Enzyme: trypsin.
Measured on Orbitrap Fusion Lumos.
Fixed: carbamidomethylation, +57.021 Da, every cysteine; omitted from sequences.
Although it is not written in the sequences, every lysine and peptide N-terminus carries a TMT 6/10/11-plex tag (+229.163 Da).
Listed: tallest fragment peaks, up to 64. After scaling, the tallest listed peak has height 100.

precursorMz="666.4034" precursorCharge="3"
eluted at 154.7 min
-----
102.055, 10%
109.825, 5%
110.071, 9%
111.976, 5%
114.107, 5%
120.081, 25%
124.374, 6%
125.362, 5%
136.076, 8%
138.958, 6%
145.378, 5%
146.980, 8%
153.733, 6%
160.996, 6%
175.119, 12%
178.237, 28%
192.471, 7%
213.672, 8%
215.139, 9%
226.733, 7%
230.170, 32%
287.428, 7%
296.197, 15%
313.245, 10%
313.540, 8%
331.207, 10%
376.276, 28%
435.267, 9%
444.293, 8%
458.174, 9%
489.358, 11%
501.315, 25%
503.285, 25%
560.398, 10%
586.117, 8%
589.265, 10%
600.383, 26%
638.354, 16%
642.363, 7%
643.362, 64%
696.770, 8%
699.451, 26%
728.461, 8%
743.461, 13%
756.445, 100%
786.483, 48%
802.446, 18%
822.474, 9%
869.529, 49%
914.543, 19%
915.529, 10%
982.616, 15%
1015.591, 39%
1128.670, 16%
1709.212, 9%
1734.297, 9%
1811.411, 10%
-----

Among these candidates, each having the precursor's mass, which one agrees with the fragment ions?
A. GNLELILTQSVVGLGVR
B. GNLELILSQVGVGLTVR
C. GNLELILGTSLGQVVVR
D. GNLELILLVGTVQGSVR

The answer is GNLELILTQSVVGLGVR, option A.

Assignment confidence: very strong
Ions assigned: {"102.055": "Imm-E", "175.119": "y1+", "215.139": "internal LT", "230.170": "intact tag", "331.207": "y3+", "444.293": "y4+", "501.315": "y5+", "600.383": "y6+", "643.362": "b4+", "699.451": "y7+", "756.445": "b5+", "786.483": "y8+", "869.529": "b6+", "914.543": "y9+", "982.616": "b7+", "1015.591": "y10+", "1128.670": "y11+"}